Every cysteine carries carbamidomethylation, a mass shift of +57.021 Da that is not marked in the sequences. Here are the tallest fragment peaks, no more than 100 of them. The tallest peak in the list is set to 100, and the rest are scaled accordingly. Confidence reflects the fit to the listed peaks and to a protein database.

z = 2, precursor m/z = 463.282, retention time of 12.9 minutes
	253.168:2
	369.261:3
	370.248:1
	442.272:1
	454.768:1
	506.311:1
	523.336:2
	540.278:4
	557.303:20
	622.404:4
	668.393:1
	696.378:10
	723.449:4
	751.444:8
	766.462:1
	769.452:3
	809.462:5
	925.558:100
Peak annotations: 557.303 y5; 369.261 b3 +VLR; 523.336 b5 +PG; 622.404 b6 +V; 751.444 b7 +E; 540.278 y5-NH3; 696.378 y6-NH3; 809.462 y7-NH3; 506.311 b5-NH3; 253.168 b5-H2O^2; 723.449 a7; 454.768 precursor-NH3^2; 925.558 precursor
What it could be:
1. VLRPGVER [almost certain]
Chemical formula: C40H72N14O11; Bonds covered: 4 of 7; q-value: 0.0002; Protein: 2-polyprenylphenol 6-hydroxylase accessory protein UbiB (ubiB, A0A0H3CCL8); Residues: 154-161; Taxon: Caulobacter vibrioides; Neutral mass: 924.549 Da; Stretches of unproven order: V1-R3, P4-G5

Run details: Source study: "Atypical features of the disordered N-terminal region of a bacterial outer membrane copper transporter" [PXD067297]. The biological source of the sample is Caulobacter vibrioides NA1000. Sample conditions: strain: NA1000; medium: PYE. The protease used was trypsin. Instrument for these spectra: timsTOF Pro.